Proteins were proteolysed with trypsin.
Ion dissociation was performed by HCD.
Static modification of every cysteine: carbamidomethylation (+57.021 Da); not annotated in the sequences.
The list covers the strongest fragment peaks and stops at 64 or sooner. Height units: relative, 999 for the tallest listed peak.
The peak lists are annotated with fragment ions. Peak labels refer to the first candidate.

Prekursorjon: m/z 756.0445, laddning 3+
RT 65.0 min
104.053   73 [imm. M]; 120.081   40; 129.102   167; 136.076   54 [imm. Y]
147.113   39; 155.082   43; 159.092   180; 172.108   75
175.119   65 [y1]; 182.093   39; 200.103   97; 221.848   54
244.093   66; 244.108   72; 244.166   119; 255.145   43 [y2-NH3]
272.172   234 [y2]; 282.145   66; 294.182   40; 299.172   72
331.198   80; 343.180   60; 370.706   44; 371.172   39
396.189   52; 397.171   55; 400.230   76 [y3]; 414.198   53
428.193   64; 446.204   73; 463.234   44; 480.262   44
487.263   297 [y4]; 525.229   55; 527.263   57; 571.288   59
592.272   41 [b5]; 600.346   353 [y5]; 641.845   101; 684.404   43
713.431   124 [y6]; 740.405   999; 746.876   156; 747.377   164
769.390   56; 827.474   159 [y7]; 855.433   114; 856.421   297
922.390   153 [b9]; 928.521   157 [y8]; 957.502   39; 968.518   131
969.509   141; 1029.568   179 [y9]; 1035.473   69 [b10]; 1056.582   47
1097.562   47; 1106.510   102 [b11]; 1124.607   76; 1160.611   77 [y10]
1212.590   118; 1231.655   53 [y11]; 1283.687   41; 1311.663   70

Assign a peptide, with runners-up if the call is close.
ANKYDGSGQ(+0.98)IAMTTNLLSQPR, good, 90% or AN(+0.98)KYDGSGQIAMTTNLLSQPR, speculative, 10%
Likely co-fragmented peptide: QAVDQISSGFFSPK (2+), giving y1 = 147.113, b2 = 200.103, y2 = 244.166, b3 = 299.172, y3 = 331.198, b4 = 414.198, y7 = 769.390, y8 = 856.421, y9 = 969.509, y10 = 1097.562, y11 = 1212.590, y12 = 1311.663